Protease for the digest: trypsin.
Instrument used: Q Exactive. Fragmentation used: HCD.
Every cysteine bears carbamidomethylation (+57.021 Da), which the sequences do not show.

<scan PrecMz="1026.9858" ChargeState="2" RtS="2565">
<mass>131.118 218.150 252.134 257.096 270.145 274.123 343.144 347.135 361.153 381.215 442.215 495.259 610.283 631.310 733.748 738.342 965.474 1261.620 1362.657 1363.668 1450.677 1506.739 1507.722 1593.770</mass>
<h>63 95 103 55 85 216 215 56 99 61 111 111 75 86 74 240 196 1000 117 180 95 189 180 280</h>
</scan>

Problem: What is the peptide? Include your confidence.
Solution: LCSVSGSTPAQNIQDNYAK
Match confidence: secure, 99%

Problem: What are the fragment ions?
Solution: {"y11": 1261.620, "y15": 1593.770, "y6": 738.342, "b2": 274.123, "b3-H2O": 343.144, "y8": 965.474, "y14": 1506.739, "y12 13C": 1363.668, "y12": 1362.657, "y4": 495.259, "b4-H2O": 442.215, "internal TPA-H2O": 252.134, "b3": 361.153, "y2": 218.150, "y11²⁺": 631.310, "internal TPA": 270.145, "y5": 610.283, "y3": 381.215}

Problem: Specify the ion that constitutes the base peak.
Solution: Ion y11 is the peak at m/z 1261.620: the last 11 residues (PAQNIQDNYAK), charge 1+.

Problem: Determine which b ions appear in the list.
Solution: b2 and b3.